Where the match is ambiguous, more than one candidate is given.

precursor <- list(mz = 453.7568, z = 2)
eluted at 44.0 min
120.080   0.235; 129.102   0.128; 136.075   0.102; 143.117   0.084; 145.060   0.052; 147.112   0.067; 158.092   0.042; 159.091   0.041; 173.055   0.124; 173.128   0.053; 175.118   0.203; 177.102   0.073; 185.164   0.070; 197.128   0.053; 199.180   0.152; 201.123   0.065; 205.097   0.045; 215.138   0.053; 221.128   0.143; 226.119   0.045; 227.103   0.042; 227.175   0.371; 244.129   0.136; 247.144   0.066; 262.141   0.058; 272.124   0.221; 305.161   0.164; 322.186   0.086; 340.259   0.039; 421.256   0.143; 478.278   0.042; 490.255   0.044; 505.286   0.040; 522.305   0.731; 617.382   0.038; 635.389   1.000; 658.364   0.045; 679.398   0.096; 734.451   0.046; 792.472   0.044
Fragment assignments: 120.08 is immonium F; 145.06 is a2; 158.09 is y1-NH3; 173.06 is b2; 173.13 is LS-CO internal; 175.12 is y1; 201.12 is LS internal; 244.13 is a3; 272.12 is b3; 305.16 is y2-NH3; 322.19 is y2; 522.31 is y4; 617.38 is y5-H2O; 635.39 is y5; 734.45 is y6
Sequences that fit:
* DGVLSLFR (almost certain)
PTMs: none | Calculated monoisotopic mass: 905.4971 Da | Matched intensity: 61% | Bond coverage: 5 of 7 | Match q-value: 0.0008 | Measured neutral mass: 905.499 Da | Residues whose order the peaks leave open: D1-G2, S5-L6

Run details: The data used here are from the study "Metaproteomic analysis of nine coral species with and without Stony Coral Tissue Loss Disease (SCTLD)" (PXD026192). Coral skeleton with tissue was lysed in 5% SDS by brushing and tip sonication, then reduced (DTT), alkylated (CAA) and trypsin-digested on micro S-traps; label-free bottom-up LC-MS/MS on an Orbitrap Fusion Lumos. Enzyme used for proteolysis: trypsin. Instrument = Orbitrap Fusion Lumos.